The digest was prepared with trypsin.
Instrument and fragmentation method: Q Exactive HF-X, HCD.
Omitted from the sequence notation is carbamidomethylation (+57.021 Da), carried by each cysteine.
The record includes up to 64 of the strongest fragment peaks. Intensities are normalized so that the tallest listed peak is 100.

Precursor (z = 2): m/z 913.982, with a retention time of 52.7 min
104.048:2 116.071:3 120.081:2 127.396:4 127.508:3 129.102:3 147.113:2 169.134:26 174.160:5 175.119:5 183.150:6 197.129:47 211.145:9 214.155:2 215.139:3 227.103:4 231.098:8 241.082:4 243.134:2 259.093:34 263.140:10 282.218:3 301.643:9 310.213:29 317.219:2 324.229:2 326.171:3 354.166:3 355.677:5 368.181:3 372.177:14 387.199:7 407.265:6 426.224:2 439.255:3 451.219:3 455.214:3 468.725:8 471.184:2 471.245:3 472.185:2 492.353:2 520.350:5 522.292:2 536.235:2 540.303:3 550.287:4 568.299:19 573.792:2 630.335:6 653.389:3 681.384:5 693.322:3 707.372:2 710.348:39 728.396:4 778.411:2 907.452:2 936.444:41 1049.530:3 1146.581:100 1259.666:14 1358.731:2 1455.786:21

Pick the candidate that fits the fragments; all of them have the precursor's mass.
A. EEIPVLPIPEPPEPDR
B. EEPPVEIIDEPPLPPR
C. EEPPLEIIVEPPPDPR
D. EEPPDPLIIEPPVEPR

(A)

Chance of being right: 0.99
Explained peaks: 169.134 is internal-PV-CO | 175.119 is y1+ | 183.150 is internal-IP-CO | 197.129 is internal-PV | 211.145 is internal-IP | 215.139 is internal-EI-CO | 227.103 is internal-PE | 231.098 is a2+ | 241.082 is b2-H2O+ | 243.134 is internal-EI | 259.093 is b2+ | 310.213 is internal-IPV | 324.229 is internal-LPI | 354.166 is b3-H2O+ | 372.177 is b3+ | 387.199 is y3+ | 407.265 is internal-PVLP | 439.255 is internal-EIPV | 451.219 is b4-H2O+ | 468.725 is y8++ | 520.350 is internal-PVLPI | 536.235 is internal-PPEPD | 540.303 is a5+ | 550.287 is b5-H2O+ | 568.299 is b5+ | 573.792 is y10++ | 630.335 is y11++ | 653.389 is a6+ | 681.384 is b6+ | 693.322 is y6-NH3+ | 710.348 is y6+ | 728.396 is y13++ | 936.444 is y8+ | 1049.530 is y9+ | 1146.581 is y10+ | 1259.666 is y11+ | 1358.731 is y12+ | 1455.786 is y13+